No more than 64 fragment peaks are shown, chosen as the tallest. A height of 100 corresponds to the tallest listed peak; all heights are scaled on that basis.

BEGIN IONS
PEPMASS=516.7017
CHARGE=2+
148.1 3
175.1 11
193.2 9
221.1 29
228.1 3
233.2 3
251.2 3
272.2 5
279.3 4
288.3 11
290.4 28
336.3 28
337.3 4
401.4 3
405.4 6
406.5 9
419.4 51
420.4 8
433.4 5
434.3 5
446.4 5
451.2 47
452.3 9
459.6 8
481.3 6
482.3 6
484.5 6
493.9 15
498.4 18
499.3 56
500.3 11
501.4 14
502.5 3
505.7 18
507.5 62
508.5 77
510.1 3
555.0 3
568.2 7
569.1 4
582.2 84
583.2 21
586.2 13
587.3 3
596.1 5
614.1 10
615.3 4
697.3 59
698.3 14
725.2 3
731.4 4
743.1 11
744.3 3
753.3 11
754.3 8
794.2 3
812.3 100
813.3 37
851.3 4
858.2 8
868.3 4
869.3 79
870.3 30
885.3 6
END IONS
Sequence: YGDDYEDR
Estimated probability: 90%
Alternative assignments: none in contention
Formula: C43H57N11O19
Theoretical neutral mass: 1031.3832 Da
Precursor mass error: +5.4 ppm
Intensity explained: 73%
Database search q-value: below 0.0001
Species: Bemisia tabaci
Neutral mass: 1031.389 Da
Ions assigned: y1 at 175.1, a2 at 193.2, b2 at 221.1, y2-H2O at 272.2, b3 at 336.3, y6++ at 406.5, y3 at 419.4, y3 M+1 at 420.4, b4 at 451.2, b4 M+1 at 452.3, parent-H2O++ at 507.5, parent-NH3++ at 508.5, y4 at 582.2, y4 M+1 at 583.2, a5 at 586.2, b5-H2O at 596.1, b5 at 614.1, b5 M+1 at 615.3, y5 at 697.3, y5 M+1 at 698.3, b6-H2O at 725.2, b6 at 743.1, b6 M+1 at 744.3, y6 at 812.3, y6 M+1 at 813.3, y7-H2O at 851.3, b7 at 858.2, y7 at 869.3, y7 M+1 at 870.3

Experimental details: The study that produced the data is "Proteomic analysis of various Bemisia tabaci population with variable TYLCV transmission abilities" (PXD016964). Taxon: Bemisia tabaci. Experimental condition: material: whole adult insects; medium: cotton seedlings. The digesting enzyme was trypsin. Instrument: LTQ Orbitrap Velos. Fragment masses are of low resolution, good to about 0.5 m/z.